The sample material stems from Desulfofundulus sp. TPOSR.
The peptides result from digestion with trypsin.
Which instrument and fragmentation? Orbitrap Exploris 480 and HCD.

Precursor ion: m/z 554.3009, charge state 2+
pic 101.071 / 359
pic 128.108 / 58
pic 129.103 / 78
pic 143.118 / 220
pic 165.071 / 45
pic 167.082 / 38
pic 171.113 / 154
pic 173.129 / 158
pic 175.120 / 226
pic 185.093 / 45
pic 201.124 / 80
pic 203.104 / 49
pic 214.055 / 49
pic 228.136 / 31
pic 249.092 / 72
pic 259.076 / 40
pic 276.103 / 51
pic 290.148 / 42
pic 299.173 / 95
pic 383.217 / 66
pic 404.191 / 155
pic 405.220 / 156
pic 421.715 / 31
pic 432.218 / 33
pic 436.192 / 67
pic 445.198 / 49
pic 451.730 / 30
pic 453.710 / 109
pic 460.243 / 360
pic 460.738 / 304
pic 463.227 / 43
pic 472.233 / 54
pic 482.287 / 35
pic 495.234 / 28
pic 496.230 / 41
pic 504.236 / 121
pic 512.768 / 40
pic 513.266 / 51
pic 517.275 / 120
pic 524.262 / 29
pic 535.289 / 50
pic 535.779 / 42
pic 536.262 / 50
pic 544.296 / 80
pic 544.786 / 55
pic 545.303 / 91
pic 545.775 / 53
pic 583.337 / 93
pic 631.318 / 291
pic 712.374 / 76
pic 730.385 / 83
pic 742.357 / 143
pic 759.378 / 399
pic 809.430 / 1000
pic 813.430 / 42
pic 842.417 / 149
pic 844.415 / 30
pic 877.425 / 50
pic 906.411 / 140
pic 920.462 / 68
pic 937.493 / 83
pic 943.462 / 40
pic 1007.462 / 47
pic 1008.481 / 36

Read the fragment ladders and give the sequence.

Neutral mass 1106.587 Da (precursor m/z 554.3009, 2+).

y series | from C-terminus | start H2O + H+ (19.018):
y1 175.120: +156.102 = R
y3 383.217: +208.097 = maybe A + H; order not shown
y4 482.287: +99.070 = V
y5 583.337: +101.050 = T
y6 712.374: +129.037 = E
y7 809.430: +97.056 = P
y8 937.493: +128.063 = Q
From: last y ion; to: whole peptide (MH+); difference: 170.10 = maybe A + V, or G + L/I; order not shown

b series, reading in from the N-terminus, initial value a proton (1.007):
b2 171.113: +170.106 = maybe A + V, or G + L/I; order not shown
b3 299.173: +128.060 = Q

Reading, N- to C-terminus: [170.106 Da]QPETV[208.097 Da]R (unresolved stretches are given as masses).

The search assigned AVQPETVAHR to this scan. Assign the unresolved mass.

170.106: AV, 170.106 by calculation
208.097: AH, 208.096 by calculation
The whole peptide comes to 1106.583 Da, against 1106.587 measured.

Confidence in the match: confident
Assigned peaks:
101.071 Imm-Q
143.118 a2
171.113 b2
173.129 int(TV-CO)
175.120 y1
201.124 int(TV)
228.136 int(VQ)
299.173 b3
383.217 y3
405.220 y7 2+
460.243 y8-H2O 2+
460.738 y8-NH3 2+
482.287 y4
545.303 precursor-H2O 2+
583.337 y5
712.374 y6
809.430 y7
920.462 y8-NH3
937.493 y8